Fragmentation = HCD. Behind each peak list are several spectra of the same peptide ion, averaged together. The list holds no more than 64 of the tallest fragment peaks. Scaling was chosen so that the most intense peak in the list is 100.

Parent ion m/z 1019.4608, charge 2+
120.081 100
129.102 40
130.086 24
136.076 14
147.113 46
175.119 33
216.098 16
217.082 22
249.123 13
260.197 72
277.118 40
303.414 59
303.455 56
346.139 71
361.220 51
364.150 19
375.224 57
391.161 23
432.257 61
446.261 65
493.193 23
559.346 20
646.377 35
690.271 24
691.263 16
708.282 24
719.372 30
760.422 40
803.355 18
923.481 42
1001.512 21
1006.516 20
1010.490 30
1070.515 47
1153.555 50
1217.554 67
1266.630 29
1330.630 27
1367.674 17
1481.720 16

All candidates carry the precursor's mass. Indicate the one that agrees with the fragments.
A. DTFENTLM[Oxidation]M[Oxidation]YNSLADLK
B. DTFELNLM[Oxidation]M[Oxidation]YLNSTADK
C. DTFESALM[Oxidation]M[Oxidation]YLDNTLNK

Chosen: A (DTFENTLM[Oxidation]M[Oxidation]YNSLADLK).

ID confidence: 99%
Peak assignments: 120.081 [immonium F], 260.197 [y2], 346.139 [b3-18], 1217.554 [y10], 446.261 [y4], 375.224 [y3], 1153.555 [y10-64], 1070.515 [y9], 147.113 [y1], 923.481 [y8], 760.422 [y7], 277.118 [int(FE)], 129.102 [y1-18], 646.377 [y6], 1266.630 [y11-64], 1330.630 [y11], 690.271 [b6-18], 708.282 [b6], 130.086 [y1-17], 493.193 [b4], 391.161 [int(FEN)], 217.082 [b2], 559.346 [y5], 1006.516 [y9-64], 364.150 [b3], 803.355 [b7-18], 1367.674 [y12-64], 1481.720 [y13-64], 691.263 [b6-17], 216.098 [int(NT)], 136.076 [immonium Y], 249.123 [int(TF)]